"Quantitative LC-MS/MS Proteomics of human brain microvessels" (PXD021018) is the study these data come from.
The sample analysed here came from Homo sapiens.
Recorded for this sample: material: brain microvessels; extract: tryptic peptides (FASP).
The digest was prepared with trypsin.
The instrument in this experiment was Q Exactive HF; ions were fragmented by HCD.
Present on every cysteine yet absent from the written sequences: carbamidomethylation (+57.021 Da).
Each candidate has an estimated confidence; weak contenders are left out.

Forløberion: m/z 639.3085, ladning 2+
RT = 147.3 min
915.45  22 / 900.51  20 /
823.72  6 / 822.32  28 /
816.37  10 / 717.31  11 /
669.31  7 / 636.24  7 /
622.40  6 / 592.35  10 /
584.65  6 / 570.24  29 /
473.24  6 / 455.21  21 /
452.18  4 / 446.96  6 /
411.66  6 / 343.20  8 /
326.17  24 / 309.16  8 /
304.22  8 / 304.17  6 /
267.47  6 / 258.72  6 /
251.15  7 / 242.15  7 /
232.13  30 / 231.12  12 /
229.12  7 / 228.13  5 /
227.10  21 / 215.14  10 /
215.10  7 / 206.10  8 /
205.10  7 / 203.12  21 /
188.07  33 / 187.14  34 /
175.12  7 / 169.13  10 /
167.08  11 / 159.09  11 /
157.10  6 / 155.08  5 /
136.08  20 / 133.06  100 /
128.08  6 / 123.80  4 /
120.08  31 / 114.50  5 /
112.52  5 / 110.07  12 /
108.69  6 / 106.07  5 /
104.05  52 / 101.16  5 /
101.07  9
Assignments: 104.05 [imm M]; 120.08 [imm F]; 133.06 [y1]; 215.10 [y2-17]; 232.13 [y2]; 326.17 [int PEV]; 455.21 [int PEVE]; 473.24 [b4]; 570.24 [int PEVED]; 669.31 [int PEVEDV]; 717.31 [b6]; 816.37 [b7]; 915.45 [b8]
Putative IDs:
#1 FPEVEDVVMVN	firm, 99%
Elemental formula: C57H88N12O19S
Cleavages seen: 6 of 10
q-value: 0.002
Species: Homo sapiens
Peptide ends: one end was not made by the enzyme
Residues whose order the peaks leave open: F1-V4, E5-D6